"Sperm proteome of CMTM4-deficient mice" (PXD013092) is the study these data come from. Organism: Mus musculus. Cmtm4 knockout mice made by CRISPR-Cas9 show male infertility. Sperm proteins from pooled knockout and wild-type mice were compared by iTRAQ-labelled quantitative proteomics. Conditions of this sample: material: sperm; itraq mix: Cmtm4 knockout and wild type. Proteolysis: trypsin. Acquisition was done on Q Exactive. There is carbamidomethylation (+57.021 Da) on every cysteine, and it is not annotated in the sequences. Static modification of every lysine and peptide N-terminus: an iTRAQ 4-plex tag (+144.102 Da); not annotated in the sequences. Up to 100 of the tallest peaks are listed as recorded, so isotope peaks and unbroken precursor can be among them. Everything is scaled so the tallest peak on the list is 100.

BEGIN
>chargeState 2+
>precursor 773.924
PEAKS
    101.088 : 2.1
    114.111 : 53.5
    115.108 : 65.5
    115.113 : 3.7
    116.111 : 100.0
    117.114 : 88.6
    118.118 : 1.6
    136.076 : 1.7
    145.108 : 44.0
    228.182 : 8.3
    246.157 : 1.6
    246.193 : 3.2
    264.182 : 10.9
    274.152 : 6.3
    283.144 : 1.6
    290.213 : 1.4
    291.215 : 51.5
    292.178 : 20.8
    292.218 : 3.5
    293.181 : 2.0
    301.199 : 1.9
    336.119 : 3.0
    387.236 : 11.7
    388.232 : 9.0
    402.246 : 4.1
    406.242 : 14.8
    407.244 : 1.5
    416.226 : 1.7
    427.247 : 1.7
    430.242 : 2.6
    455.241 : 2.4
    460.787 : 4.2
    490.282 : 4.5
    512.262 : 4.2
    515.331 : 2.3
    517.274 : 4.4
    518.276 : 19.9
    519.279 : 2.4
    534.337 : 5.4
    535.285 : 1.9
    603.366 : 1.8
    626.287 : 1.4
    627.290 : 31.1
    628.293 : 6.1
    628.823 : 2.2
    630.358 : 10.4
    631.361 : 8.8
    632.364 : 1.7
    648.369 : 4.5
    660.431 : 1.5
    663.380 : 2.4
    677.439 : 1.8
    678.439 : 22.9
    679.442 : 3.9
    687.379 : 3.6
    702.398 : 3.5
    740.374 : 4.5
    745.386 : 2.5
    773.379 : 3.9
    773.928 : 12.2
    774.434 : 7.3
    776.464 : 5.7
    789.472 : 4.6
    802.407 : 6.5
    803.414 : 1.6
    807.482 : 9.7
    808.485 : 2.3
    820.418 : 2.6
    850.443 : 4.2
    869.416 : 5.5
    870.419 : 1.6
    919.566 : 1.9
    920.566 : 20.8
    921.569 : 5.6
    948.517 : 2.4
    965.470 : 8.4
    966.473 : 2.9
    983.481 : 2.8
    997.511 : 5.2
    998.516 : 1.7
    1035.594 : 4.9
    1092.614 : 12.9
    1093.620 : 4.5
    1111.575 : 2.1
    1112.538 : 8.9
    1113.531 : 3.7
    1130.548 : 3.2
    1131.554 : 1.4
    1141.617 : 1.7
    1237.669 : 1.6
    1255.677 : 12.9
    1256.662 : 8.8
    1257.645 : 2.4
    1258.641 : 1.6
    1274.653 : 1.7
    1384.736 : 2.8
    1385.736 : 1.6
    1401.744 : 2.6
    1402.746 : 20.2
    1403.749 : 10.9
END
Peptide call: FYGDLEKDK, probability 0.99
Mods: only the fixed ones
Formula: C63[13C]9H111N14[15N]3O20
Matched intensity: 76%
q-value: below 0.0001
From protein: Calreticulin (Calr, P14211)
Species: Mus musculus
Precursor neutral mass: 1545.833 Da
Explained peaks: reporter = 114.111; reporter = 115.108; reporter = 115.113; reporter = 116.111; reporter = 117.114; reporter isotope = 118.118; imm Y = 136.076; whole tag = 145.108; a1 = 264.182; y1 = 291.215; b1 = 292.178; y1 isotope = 292.218; b1 isotope = 293.181; internal YGD = 336.119; y2-H2O = 388.232; internal EK = 402.246; y2 = 406.242; y2 isotope = 407.244; a2 = 427.247; b2 = 455.241; y5^2 = 460.787; b3 = 512.262; internal LEK = 515.331; internal EKD = 517.274; b4 = 627.290; b4 isotope = 628.293; b8^2 = 628.823; internal DLEK = 630.358; internal DLEK isotope = 631.361; internal DLEK 2nd isotope = 632.364; y3-H2O = 660.431; y3 = 678.439; y3 isotope = 679.442; b5 = 740.374; prec^2 = 773.928; prec^2 isotope = 774.434; y4-H2O = 789.472; y4 = 807.482; y4 isotope = 808.485; b6 = 869.416; b6 isotope = 870.419; y5 = 920.566; y5 isotope = 921.569; y6 = 1035.594; y7 = 1092.614; y7 isotope = 1093.620; b7 = 1141.617; y8-H2O = 1237.669; y8 = 1255.677